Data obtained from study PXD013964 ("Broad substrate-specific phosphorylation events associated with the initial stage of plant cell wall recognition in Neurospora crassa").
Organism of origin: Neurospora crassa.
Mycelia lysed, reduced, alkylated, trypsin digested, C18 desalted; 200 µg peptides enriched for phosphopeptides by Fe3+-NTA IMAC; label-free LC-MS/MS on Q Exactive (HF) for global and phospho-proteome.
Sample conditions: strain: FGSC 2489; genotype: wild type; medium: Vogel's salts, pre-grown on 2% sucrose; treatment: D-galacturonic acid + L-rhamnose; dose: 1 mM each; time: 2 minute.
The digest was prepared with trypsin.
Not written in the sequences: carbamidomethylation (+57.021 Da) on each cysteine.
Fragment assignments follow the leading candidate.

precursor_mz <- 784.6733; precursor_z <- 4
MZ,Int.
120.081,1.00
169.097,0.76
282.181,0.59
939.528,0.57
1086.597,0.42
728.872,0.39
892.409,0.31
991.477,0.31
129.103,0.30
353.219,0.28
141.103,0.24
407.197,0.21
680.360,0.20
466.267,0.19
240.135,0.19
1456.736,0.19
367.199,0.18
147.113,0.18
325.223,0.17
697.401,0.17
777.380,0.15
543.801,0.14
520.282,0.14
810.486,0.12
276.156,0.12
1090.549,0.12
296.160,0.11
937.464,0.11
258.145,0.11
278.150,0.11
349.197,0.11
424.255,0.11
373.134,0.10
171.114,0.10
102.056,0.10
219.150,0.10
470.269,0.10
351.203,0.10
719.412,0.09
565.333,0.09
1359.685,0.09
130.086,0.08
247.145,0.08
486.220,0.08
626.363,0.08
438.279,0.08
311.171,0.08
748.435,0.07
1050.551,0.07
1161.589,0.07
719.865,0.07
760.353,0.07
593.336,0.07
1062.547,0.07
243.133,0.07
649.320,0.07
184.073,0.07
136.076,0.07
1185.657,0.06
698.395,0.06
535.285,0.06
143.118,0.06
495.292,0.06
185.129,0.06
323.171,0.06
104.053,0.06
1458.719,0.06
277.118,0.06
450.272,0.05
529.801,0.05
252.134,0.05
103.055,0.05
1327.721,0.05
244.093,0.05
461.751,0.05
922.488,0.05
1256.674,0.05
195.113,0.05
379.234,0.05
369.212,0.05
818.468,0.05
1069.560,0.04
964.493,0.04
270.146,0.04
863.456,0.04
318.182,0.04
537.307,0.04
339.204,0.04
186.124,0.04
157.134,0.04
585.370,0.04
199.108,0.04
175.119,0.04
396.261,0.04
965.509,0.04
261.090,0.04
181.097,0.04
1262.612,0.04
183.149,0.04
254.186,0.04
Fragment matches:
mz,ion
147.113,y1 +K
276.156,y2 +E
407.197,y3 +M
520.282,y4 +L
649.320,y5 +E
777.380,y6 +Q
892.409,y7 +D
991.477,y8 +V
1090.549,y9 +V
1161.589,y10 +A
1359.685,y12 +PT
1456.736,y13 +P
728.872,y13 2+
626.363,b6
697.401,b7 +A
810.486,b8 +L
939.528,b9 +E
470.269,b9 2+
1086.597,b10 +F
543.801,b10 2+
1185.657,b11 +V
593.336,b11 2+
129.103,y1-H2O
130.086,y1-NH3
258.145,y2-H2O
252.134,y4-NH3 2+
760.353,y6-NH3
719.865,y13-H2O 2+
495.292,b5-NH3
461.751,b9-NH3 2+
1069.560,b10-NH3
535.285,b10-NH3 2+
141.103,internal AP-CO
143.118,internal VA-CO
157.134,internal AL-CO
169.097,internal AP
171.114,internal VA
181.097,internal PT-H2O
185.129,internal AL
195.113,internal PP
199.108,internal PT
219.150,internal FV-CO
240.135,internal AAP
243.133,internal LE
244.093,internal DQ
247.145,internal FV
261.090,internal ME
270.146,internal PTA
277.118,internal EF
278.150,internal PPT-H2O
282.181,internal PAL
296.160,internal PPT
311.171,internal AAPA
318.182,internal FVA
339.204,internal VAAP
353.219,internal APAL
367.199,internal APPT
369.212,internal PTAV
373.134,internal DQE
379.234,internal LAPP
450.272,internal PALAP
466.267,internal PPTAV
486.220,internal DQEL
565.333,internal PPTAVV
102.056,immonium E
104.053,immonium M
120.081,immonium F
Interpretation: KLVGNNALEFVAAPALAPPTAVVDQELMEK
Reliability: very high
PTMs: none; Chemical formula: C141H231N35O43S; Calculated mass: 3134.6686 Da; Intensity explained: 82%; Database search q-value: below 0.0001; Species: Neurospora crassa; Measured neutral mass: 3134.664 Da; Stretches of unproven order: K1-N6, A12-A17, P19-T20